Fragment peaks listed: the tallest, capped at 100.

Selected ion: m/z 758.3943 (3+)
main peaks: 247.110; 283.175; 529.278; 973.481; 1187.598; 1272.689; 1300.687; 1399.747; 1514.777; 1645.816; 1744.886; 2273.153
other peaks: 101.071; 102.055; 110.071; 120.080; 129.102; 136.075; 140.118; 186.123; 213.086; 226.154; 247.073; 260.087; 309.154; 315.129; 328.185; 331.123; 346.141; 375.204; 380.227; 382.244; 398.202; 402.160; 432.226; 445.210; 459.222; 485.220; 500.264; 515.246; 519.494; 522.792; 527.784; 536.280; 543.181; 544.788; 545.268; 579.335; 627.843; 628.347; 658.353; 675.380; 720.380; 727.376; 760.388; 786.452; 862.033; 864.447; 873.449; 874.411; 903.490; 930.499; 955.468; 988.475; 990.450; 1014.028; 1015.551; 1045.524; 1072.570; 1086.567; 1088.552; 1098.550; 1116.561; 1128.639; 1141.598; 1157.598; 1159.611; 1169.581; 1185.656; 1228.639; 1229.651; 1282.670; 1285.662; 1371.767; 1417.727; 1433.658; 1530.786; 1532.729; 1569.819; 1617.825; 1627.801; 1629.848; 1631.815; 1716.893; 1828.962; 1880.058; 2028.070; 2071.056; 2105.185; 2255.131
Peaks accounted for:
247.110,y2
375.204,y3
432.226,y4
529.278,y5
628.347,y6
874.411,y8
973.481,y9
1086.567,y10
1157.598,y11
1228.639,y12
398.202,b4
545.268,b5
658.353,b6
786.452,b7
930.499,b9
1045.524,b10
1116.561,b11
1187.598,b12
1300.687,b13
1399.747,b14
1514.777,b15
1645.816,b16
1744.886,b17
1014.028,b20^2+
955.468,y9-H2O
1098.550,b11-H2O
1169.581,b12-H2O
1282.670,b13-H2O
1627.801,b16-H2O
1159.611,a12
1272.689,a13
1617.825,a16
1716.893,a17
2273.153,precursor
186.123,internal GK
226.154,internal PK
247.073,internal DM
260.087,internal SGD
283.175,internal GPK
315.129,internal GDAA
328.185,internal IVD
331.123,internal SGDA
346.141,internal VDM
380.227,internal PGKP
382.244,internal VPGK
445.210,internal VDMV
459.222,internal IVDM
120.080,imm. F
Best match: DGPKFLKSGDAAIVDMVPGKPM, probability 99%
PTMs: none
Molecular formula: C101H165N25O30S2
Theoretical neutral mass: 2272.1596 Da
Precursor error: +0.7 ppm
Explained intensity: 82%
Bonds covered: 16 of 21
Observed mass: 2272.161 Da
Residues whose order the peaks leave open: D1-K4, S8-G9, P21-M22

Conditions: Source species: Bos taurus. Measurement was carried out with no protease digestion.